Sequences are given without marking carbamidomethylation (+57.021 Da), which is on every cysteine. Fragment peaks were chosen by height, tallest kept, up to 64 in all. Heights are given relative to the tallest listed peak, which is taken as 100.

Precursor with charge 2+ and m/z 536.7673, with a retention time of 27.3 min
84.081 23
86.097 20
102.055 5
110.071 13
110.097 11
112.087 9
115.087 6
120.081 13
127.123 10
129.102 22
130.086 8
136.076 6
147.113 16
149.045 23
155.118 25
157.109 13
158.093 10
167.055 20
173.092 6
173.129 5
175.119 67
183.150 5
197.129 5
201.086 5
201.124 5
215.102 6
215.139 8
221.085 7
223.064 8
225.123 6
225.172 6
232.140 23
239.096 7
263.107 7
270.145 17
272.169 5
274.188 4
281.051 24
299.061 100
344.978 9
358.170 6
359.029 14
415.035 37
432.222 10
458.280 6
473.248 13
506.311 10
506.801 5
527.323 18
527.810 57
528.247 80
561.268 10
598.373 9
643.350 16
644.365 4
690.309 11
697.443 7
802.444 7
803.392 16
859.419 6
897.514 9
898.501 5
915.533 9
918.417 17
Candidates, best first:
1. [+26.0157]-KDLEEAEGR, probability 90%
Modifications: an acetaldehyde adduct on the N-terminus
Calculated mass: 1071.5197 Da
Bonds covered: 7 of 8
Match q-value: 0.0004
From protein: Delta-1-pyrroline-5-carboxylate synthase (Aldh18a1, Q9Z110)
Taxon: Mus musculus
Neutral mass: 1071.520 Da
Fragment matches: 84.081 immonium K-NH3, 86.097 immonium L/I, 102.055 immonium E, 112.087 immonium R-NH3, 127.123 a1+, 155.118 b1+, 157.109 y1-H2O+, 158.093 y1-NH3+, 175.119 y1+, 232.140 y2+, 270.145 b2+, 432.222 y4+, 528.247 prec-NH3++, 561.268 y5+, 690.309 y6+, 803.392 y7+, 918.417 y8+

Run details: The sample is from Mus musculus. Conditions of this sample: strain: C57BL/6; material: jejunum enterocytes. The protease used was trypsin. How were the ions fragmented? By HCD.